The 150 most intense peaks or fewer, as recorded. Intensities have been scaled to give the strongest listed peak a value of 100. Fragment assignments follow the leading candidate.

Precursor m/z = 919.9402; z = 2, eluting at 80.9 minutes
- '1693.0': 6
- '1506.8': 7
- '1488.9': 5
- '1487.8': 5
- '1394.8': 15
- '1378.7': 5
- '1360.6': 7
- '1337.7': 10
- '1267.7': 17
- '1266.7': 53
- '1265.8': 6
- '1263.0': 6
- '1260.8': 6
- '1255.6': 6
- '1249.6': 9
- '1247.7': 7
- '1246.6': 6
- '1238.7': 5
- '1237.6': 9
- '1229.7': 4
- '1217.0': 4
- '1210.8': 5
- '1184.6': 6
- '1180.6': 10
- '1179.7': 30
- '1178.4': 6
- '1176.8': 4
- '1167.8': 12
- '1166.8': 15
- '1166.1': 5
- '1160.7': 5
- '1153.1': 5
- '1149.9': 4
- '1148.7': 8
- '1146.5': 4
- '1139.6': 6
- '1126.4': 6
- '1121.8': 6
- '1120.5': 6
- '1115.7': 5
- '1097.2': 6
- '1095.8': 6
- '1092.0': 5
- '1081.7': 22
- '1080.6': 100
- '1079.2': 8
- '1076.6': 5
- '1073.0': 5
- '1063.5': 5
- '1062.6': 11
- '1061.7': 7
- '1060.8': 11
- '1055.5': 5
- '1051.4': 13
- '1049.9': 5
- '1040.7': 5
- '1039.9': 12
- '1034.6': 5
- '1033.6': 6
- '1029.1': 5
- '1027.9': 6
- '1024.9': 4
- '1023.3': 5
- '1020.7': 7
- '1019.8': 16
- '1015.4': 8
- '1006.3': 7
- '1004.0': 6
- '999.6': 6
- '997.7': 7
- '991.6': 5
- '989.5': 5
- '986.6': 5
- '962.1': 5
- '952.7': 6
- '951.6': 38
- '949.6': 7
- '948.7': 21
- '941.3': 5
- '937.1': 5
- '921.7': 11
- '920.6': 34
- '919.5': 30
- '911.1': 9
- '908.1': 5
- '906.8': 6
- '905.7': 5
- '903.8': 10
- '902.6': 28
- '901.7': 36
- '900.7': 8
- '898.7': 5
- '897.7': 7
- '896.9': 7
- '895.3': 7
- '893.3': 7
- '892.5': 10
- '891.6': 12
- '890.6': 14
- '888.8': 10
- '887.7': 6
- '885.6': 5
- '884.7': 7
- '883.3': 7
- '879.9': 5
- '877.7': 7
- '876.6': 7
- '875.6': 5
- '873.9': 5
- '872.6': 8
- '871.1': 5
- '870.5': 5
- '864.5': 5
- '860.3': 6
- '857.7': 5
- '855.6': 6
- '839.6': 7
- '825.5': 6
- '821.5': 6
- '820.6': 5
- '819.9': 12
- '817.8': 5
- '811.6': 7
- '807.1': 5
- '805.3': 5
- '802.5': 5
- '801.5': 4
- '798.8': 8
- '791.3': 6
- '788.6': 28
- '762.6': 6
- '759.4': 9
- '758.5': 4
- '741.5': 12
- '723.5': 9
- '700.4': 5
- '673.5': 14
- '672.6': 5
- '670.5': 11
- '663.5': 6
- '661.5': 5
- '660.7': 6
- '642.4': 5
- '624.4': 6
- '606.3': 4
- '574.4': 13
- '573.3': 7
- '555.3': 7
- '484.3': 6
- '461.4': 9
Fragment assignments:
* 461.4 = y4
* 484.3 = b5-H2O
* 555.3 = b6-H2O
* 573.3 = b6
* 574.4 = y5
* 642.4 = b7-H2O
* 673.5 = y6
* 741.5 = b8-H2O
* 759.4 = b8
* 788.6 = y7
* 870.5 = b9-H2O
* 911.1 = precursor-H2O++
* 951.6 = y8
* 952.7 = y8 M+1
* 1033.6 = b10-H2O
* 1051.4 = b10
* 1062.6 = y9-H2O
* 1080.6 = y9
* 1081.7 = y9 M+1
* 1148.7 = b11-H2O
* 1179.7 = y10
* 1180.6 = y10 M+1
* 1237.6 = a12
* 1247.7 = b12-H2O
* 1249.6 = y11-NH3
* 1266.7 = y11
* 1267.7 = y11 M+1
* 1337.7 = y12
* 1378.7 = b13
* 1394.8 = y13
* 1488.9 = b14-H2O
Match: SLDEGASVEYDVIQGEK
Estimated confidence: firm, 99%
Molecular formula: C78H123N19O32; Monoisotopic mass: 1837.8582 Da; Precursor mass error: +4.2 ppm; Explained intensity: 36%; Bond coverage: 10 of 16; Protein: Cold shock protein (Beta-ribbon, CspA family) (SAMN02745229_03043, A0A1M6AVD0); Protein positions: 40-56; Residues the ladder does not order: S1-E4, Q14-K17

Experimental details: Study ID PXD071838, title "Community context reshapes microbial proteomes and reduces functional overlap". Proteins were subjected to digestion with trypsin. Fragmentation was carried out by CID. Fragments were measured at unit resolution, so match them within 0.5 m/z.